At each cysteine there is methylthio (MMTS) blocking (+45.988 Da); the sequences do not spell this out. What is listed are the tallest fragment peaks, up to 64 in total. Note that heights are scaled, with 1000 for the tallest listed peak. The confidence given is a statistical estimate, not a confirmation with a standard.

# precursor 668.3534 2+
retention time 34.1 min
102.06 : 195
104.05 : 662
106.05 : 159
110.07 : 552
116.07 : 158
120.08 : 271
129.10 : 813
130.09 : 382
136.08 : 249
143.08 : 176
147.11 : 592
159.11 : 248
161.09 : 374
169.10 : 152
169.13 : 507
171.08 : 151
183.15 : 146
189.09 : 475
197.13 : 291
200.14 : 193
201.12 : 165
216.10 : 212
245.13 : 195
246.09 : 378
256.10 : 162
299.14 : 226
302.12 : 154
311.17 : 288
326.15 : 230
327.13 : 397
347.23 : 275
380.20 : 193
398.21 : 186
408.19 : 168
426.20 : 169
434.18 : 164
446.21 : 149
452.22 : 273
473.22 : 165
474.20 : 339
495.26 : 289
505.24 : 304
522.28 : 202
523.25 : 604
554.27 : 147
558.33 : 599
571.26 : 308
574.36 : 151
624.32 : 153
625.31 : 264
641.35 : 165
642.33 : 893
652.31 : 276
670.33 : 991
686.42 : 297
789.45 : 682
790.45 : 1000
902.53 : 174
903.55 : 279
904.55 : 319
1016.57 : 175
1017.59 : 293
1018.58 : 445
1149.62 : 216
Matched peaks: y1 at 147.11; y3 at 347.23; y5 at 574.36; y7 at 789.45; y8 at 902.53; y9 at 1016.57; b2 at 189.09; b4 at 434.18; y1-H2O at 129.10; y1-NH3 at 130.09; b2-H2O at 171.08; b3-H2O at 302.12; a2 at 161.09; SMNI internal at 446.21; imm(M) at 104.05
Match: TSMNISQNITVK
Probability correct: 99%
Mods: none
Theoretical neutral mass: 1334.6864 Da
Precursor error: +4.4 ppm
Intensity explained: 26%
Species: Saccharomyces cerevisiae

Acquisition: Source organism: Saccharomyces cerevisiae. Conditions of this sample: material: mitochondria; method: Orbitrap Exploris 480, DDA positive mode. Enzyme used for proteolysis: trypsin.